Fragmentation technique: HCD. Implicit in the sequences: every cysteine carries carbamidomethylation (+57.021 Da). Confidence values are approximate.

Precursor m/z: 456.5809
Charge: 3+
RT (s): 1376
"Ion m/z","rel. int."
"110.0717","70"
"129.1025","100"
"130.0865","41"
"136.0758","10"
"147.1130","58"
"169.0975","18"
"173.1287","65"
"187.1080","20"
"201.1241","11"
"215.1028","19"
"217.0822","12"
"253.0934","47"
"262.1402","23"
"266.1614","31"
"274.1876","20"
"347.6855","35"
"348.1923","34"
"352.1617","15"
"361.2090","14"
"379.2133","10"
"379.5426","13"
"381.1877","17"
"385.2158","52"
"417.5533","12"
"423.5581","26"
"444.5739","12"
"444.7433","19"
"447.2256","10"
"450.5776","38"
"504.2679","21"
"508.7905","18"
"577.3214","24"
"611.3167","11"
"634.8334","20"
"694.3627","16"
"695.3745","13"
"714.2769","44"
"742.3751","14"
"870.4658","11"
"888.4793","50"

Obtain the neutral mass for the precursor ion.
Neutral mass = 3 × (m/z − 1.00728) = 1366.721 Da.

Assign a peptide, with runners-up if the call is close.
VDHKPSNTKVDK (99%)

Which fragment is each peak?
y1 at 147.1130; y2 at 262.1402; y3 at 361.2090; y8 at 888.4793; y8^2 at 444.7433; y9^2 at 508.7905; y10^2 at 577.3214; y10^3 at 385.2158; y11^2 at 634.8334; y11^3 at 423.5581; b2 at 215.1028; b3 at 352.1617; b9^2 at 504.2679; b11^2 at 611.3167; y1-18 at 129.1025; y1-17 at 130.0865; y8-18 at 870.4658; a2 at 187.1080; precursor-18^3 at 450.5776; int(DH) at 253.0934; int(HK) at 266.1614; int(DHK) at 381.1877; Imm-H at 110.0717